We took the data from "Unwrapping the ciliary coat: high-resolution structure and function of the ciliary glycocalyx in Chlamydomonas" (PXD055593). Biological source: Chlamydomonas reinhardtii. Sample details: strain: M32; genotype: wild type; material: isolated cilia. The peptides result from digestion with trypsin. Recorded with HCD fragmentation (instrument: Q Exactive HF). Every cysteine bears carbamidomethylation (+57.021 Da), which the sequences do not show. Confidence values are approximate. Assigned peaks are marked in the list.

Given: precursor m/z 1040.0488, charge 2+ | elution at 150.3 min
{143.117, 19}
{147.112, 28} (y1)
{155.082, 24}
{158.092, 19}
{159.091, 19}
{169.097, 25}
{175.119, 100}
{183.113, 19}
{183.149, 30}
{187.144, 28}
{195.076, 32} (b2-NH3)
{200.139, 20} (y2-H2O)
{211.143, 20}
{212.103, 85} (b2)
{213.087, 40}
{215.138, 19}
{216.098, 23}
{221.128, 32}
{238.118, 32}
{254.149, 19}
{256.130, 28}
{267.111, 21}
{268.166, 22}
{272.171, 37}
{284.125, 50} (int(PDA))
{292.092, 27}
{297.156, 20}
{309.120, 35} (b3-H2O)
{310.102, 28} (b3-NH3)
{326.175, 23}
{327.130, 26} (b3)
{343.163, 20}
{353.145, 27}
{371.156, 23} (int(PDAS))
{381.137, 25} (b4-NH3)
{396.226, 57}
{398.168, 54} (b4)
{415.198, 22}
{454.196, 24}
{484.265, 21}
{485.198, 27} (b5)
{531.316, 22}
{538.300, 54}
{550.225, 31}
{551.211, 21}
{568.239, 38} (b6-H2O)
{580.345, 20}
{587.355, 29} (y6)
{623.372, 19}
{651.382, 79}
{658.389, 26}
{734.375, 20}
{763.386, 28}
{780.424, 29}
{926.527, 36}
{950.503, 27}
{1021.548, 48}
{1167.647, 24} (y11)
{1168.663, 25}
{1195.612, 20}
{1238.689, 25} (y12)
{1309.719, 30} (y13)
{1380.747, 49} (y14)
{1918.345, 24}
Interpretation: NPDASTIAAATQTLHNLAAAK - near certain, 99%
Mods: none
Theoretical neutral mass: 2078.0756 Da
Explained intensity: 32%
Bond coverage: 10 of 20
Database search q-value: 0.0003
Organism: Chlamydomonas reinhardtii
Residues whose order the peaks leave open: N1-P2, T6-I7, T11-H15, N16-A20